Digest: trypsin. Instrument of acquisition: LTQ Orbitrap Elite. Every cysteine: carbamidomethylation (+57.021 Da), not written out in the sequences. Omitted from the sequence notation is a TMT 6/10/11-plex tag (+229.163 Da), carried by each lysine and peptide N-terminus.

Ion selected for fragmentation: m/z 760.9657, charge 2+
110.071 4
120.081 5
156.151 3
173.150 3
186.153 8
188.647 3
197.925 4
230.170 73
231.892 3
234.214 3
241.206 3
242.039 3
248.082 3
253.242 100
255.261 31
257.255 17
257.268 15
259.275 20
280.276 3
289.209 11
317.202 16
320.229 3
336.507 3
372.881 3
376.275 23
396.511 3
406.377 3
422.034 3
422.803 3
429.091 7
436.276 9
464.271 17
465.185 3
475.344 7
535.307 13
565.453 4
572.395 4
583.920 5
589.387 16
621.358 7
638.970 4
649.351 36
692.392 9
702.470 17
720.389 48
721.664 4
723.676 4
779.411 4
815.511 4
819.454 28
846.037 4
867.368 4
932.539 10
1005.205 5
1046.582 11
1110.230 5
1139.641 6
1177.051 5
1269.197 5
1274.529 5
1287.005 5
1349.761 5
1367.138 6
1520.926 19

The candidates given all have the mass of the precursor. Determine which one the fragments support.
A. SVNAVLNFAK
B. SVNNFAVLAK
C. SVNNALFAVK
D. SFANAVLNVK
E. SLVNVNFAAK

D, i.e. SFANAVLNVK.

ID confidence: near certain
Assigned peaks: 230.170 is cleaved tag, 720.389 is b5, 649.351 is b4, 819.454 is b6, 376.275 is y1, 1520.926 is precursor, 702.470 is y4, 464.271 is b2, 589.387 is y3, 317.202 is b1, 535.307 is b3, 1046.582 is b8, 289.209 is a1, 932.539 is b7, 692.392 is a5, 436.276 is a2, 621.358 is a4, 475.344 is y2, 120.081 is imm. F